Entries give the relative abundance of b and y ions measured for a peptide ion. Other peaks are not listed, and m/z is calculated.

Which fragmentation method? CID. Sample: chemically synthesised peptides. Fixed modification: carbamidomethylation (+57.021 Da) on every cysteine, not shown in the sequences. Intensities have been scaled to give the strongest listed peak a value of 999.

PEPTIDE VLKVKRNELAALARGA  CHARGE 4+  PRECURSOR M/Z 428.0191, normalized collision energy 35
147.076	4	y2
152.092	1	y3++
171.131	14	b3++
187.611	19	y4++
190.144	1	b5+++
213.160	71	b2
242.178	35	b6+++
244.153	59	y5++
279.672	282	y6++
280.192	282	b7+++
303.178	22	y3
315.190	66	y7++
341.255	32	b3
360.901	282	b9+++
362.763	43	b6++
371.732	36	y8++
374.215	267	y4
381.219	19	y11+++
384.580	889	b10+++
408.259	459	b11+++
419.785	130	b7++
423.918	1	y12+++
440.323	38	b4
445.954	238	b12+++
456.941	35	y13+++
469.633	35	b13+++
484.306	36	b8++
487.299	129	y5
493.275	36	y10++
499.639	508	y14+++
521.667	50	b14+++
537.334	500	y15+++
540.848	999	b9++
558.336	472	y6
568.418	36	b5
571.325	26	y11++
611.885	287	b11++
629.373	121	y7
635.373	6	y12++
668.427	30	b12++
724.519	4	b6
742.457	17	y8
810.507	1	b15++
838.562	1	b7
871.500	1	y9
985.543	1	y10
1080.689	1	b9

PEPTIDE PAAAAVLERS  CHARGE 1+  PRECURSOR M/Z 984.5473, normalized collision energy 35
311.171	71	b4
382.208	289	b5
391.194	13	y3
481.277	311	b6
504.278	30	y4
594.361	155	b7
603.346	35	y5
674.383	44	y6
723.404	174	b8
745.420	53	y7
816.457	54	y8
879.505	999	b9
887.495	35	y9

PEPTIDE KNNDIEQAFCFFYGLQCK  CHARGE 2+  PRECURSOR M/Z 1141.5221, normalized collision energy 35
357.188	12	b3
435.202	83	y3
472.215	158	b4
530.757	8	b9++
548.286	88	y4
585.299	110	b5
605.308	526	y5
610.772	8	b10++
684.306	11	b11++
685.307	8	y10++
714.342	188	b6
720.826	12	y11++
768.371	594	y6
839.372	11	b13++
842.400	146	b7
849.376	9	y13++
867.883	21	b14++
905.918	8	y14++
913.437	265	b8
915.439	538	y7
924.425	20	b15++
963.432	23	y15++
988.454	30	b16++
1020.453	10	y16++
1060.506	405	b9
1062.508	459	y8
1077.475	135	y17++
1220.536	159	b10
1222.538	851	y9
1367.605	255	b11
1369.607	999	y10
1440.644	783	y11
1514.673	360	b12
1568.703	508	y12
1677.737	369	b13
1697.745	512	y13
1734.758	72	b14
1810.829	340	y14
1847.842	209	b15
1925.856	71	y15
1975.901	142	b16

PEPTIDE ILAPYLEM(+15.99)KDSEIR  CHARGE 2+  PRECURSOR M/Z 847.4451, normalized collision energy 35
288.203	93	y2
298.213	8	b3
395.265	3	b4
417.246	12	y3
447.721	5	y7++
504.278	156	y4
512.242	3	y8++
538.296	6	b9++
558.329	21	b5
568.784	29	y9++
619.305	55	y5
650.316	18	y10++
671.413	29	b6
698.842	999	y11++
703.847	18	b12++
734.361	600	y12++
747.400	41	y6
760.389	10	b13++
790.903	45	y13++
800.455	23	b7
894.435	73	y7
947.491	18	b8
1023.478	94	y8
1075.586	13	b9
1136.562	50	y9
1190.613	98	b10
1277.645	10	b11
1299.625	22	y10
1396.678	108	y11
1406.687	69	b12
1467.715	26	y12
1519.771	15	b13
1580.799	1	y13

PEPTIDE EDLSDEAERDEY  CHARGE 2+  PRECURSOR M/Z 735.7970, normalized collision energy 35
245.077	123	b2
311.124	17	y2
358.161	47	b3
391.669	14	y6++
426.151	45	y3
445.193	57	b4
456.191	1	y7++
523.225	40	b9++
557.220	31	y9++
560.220	66	b5
580.739	115	b10++
582.252	434	y4
613.762	169	y10++
645.260	999	b11++
671.276	215	y11++
689.262	76	b6
711.294	288	y5
760.300	80	b7
782.332	379	y6
889.342	131	b8
911.374	220	y7
1026.401	259	y8
1045.443	207	b9
1113.433	285	y9
1160.470	138	b10
1226.517	67	y10
1289.513	169	b11
1341.544	3	y11

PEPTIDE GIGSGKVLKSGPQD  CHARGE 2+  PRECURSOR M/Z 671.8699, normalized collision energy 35
228.134	19	b3
262.103	25	y2
300.179	1	b7++
315.166	61	b4
359.156	292	y3
372.188	66	b5
416.178	140	y4
422.232	5	y8++
464.285	53	b10++
486.280	107	y9++
500.283	207	b6
503.210	286	y5
514.790	90	y10++
541.322	23	b12++
558.306	218	y11++
586.817	726	y12++
599.351	557	b7
605.351	336	b13++
631.305	613	y6
643.359	66	y13++
712.435	533	b8
744.389	999	y7
840.530	350	b9
843.457	977	y8
927.562	132	b10
971.552	156	y9
984.584	226	b11
1028.573	226	y10
1081.636	25	b12
1115.605	39	y11
1172.627	153	y12